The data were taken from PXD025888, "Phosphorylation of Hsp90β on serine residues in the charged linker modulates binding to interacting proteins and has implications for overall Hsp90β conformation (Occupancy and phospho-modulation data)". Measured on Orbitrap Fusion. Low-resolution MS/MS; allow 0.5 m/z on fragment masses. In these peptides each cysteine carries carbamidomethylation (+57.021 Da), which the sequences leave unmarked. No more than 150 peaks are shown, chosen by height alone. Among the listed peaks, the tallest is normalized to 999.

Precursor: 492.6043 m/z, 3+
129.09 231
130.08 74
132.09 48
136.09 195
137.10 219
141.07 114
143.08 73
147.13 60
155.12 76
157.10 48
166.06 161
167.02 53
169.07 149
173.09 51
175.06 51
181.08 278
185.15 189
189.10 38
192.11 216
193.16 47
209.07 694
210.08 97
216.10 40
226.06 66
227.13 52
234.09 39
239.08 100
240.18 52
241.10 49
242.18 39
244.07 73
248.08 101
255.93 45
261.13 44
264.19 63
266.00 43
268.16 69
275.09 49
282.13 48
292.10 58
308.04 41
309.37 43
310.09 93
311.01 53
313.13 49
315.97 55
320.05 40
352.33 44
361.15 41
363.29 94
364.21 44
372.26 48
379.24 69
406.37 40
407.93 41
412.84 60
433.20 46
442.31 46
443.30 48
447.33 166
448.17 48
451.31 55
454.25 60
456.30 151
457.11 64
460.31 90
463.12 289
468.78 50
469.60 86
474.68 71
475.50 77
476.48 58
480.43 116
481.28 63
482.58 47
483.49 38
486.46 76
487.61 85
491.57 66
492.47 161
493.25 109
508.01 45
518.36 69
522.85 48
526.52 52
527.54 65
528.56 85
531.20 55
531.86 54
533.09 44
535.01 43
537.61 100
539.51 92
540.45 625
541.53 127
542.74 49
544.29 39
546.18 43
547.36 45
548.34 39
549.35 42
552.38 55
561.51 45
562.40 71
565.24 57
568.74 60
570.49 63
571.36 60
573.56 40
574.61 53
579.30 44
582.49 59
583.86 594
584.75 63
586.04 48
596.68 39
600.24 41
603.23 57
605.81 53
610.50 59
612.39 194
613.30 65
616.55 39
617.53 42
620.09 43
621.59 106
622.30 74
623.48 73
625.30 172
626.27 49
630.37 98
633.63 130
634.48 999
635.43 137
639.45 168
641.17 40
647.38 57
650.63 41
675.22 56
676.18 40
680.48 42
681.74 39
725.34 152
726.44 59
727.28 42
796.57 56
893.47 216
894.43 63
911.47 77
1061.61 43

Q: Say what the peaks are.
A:
mz,ion
185.15,y1
480.43,y4
911.47,y8
456.30,y8^2
540.45,y10^2
583.86,y11^2
634.48,y12^2
209.07,b2
310.09,b3
565.24,b6
447.33,y8-H2O^2
181.08,a2
192.11,y3^2 or b2-NH3

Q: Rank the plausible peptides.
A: AHTSPAPAPR[+10.0083]PTPR[+10.0083] (firm, 99%)

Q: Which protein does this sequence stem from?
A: Arf-GAP with Rho-GAP domain, ANK repeat and PH domain-containing protein 1 (ARAP1, Q96P48), residues 67 to 80.

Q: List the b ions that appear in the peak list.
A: b2, b3 and b6.

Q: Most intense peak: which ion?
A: The annotation at m/z 634.48 is y12^2, which stands for the last 12 residues (TSPAPAPRPTPR), charge 2+.